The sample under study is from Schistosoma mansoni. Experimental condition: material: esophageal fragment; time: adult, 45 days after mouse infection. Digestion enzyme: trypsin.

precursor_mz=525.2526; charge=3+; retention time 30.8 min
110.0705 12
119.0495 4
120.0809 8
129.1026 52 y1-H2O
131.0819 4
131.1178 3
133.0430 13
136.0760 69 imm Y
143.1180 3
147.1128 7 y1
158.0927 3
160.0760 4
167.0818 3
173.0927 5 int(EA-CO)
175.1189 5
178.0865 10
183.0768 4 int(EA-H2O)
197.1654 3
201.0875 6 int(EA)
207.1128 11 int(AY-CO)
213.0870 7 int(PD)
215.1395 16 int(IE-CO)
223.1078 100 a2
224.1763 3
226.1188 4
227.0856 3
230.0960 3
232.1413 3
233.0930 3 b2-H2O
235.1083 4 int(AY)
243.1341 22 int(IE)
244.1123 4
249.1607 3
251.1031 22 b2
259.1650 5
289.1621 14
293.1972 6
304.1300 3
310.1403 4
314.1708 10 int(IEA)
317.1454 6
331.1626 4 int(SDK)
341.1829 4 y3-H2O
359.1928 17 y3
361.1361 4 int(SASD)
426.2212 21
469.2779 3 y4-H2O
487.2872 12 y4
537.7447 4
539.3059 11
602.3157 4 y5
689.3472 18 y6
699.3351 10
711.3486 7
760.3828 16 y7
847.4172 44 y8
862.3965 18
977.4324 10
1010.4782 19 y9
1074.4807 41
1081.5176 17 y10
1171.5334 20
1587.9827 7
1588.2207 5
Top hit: SYIEAYSASDKPDK
Assignment confidence: 0.99
Next best: none
PTMs: none | Elemental formula: C69H104N16O26 | Theoretical neutral mass: 1572.7308 Da | Error: +3.3 ppm | Matched intensity: 63% | Backbone bonds with an ion: 10 of 13 | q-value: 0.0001 | Neutral mass: 1572.736 Da